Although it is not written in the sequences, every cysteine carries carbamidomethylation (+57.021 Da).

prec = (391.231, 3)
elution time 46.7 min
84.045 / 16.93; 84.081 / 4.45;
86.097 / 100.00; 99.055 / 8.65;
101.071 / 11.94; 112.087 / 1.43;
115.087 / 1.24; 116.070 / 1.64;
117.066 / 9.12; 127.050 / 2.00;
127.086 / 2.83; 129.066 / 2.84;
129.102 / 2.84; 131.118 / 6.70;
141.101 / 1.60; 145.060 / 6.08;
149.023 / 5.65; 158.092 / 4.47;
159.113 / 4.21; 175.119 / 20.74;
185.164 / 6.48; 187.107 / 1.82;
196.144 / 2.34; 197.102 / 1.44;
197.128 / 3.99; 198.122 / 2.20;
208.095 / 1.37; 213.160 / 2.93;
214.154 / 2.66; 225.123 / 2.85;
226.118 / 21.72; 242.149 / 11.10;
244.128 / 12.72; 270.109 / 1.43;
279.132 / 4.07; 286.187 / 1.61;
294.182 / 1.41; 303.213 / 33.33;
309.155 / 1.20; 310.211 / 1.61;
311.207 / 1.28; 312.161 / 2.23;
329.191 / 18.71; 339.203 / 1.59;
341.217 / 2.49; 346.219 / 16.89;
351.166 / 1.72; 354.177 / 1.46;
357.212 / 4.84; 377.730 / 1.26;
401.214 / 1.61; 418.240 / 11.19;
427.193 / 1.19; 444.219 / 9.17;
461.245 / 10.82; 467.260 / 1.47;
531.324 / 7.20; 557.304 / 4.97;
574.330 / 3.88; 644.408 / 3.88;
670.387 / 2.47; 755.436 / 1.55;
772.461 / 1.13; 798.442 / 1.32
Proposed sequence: QLDKLGVDRK (90%)
PTMs: none; Theoretical neutral mass: 1170.6721 Da; Explained intensity: 52%; Backbone bonds with an ion: 4 of 9; Residues the ladder does not order: Q1-L2, D3-L5, G6-V7, R9-K10
Fragment ions:
| m/z | ion |
|---|---|
| 86.097 | L/I immonium |
| 303.213 | y2 |
| 84.045 | Q-NH3 immonium |
| 244.128 | internal-DK |
| 101.071 | a1 |
| 418.240 | y3 |
| 242.149 | b2 |
| 557.304 | y5-NH3 |
| 357.212 | internal-LDK |
| 84.081 | K-NH3 immonium |
| 574.330 | y5 |
| 225.123 | b2-NH3 |
| 129.102 | y1-H2O |
| 214.154 | a2 |
| 670.387 | y6-NH3 |
| 286.187 | y2-NH3 |
| 401.214 | y3-NH3 |
| 467.260 | b4-H2O |
| 112.087 | R-NH3 immonium |
| 377.730 | b7++ |

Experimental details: Protein cleavage by trypsin. These are HCD spectra.